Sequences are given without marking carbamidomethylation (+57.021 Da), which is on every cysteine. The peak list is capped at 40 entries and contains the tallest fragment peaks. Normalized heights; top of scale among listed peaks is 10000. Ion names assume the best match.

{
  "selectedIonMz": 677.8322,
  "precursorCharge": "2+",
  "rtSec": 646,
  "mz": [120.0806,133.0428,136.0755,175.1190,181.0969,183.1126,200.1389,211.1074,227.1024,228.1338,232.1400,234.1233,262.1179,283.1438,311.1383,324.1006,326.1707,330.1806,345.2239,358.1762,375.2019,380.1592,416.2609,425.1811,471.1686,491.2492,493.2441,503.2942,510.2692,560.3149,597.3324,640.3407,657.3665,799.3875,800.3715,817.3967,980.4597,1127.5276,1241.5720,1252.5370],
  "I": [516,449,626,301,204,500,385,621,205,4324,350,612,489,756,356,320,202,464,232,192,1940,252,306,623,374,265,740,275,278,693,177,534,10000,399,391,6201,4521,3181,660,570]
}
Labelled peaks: 175.12 (y1), 232.14 (y2), 345.22 (y3), 416.26 (y4), 503.29 (y5), 560.31 (y6), 657.37 (y7), 817.40 (y8), 980.46 (y9), 1127.53 (y10), 1241.57 (y11), 228.13 (b2), 375.20 (b3), 640.34 (y7-NH3), 799.39 (y8-H2O), 800.37 (y8-NH3), 211.11 (b2-NH3), 358.18 (b3-NH3), 200.14 (a2), 234.12 (int NF-CO), 262.12 (int NF), 283.14 (int FY-CO), 311.14 (int FY), 324.10 (int YC), 425.18 (int NFY), 471.17 (int FYC), 120.08 (F immonium), 133.04 (C(cam) immonium), 136.08 (Y immonium)
Peptide: INFYCPGSALGR
Confidence: 99%
Mods: only the fixed ones
Molecular formula: C60H91N17O17S
Mass error: -0.1 ppm
Precursor neutral mass: 1353.650 Da
Order not fixed by the main ion series: none

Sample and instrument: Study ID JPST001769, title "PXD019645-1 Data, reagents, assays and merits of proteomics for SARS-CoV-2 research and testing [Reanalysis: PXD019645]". The proteins had been digested by trypsin. Instrument for these spectra: Orbitrap Fusion Lumos.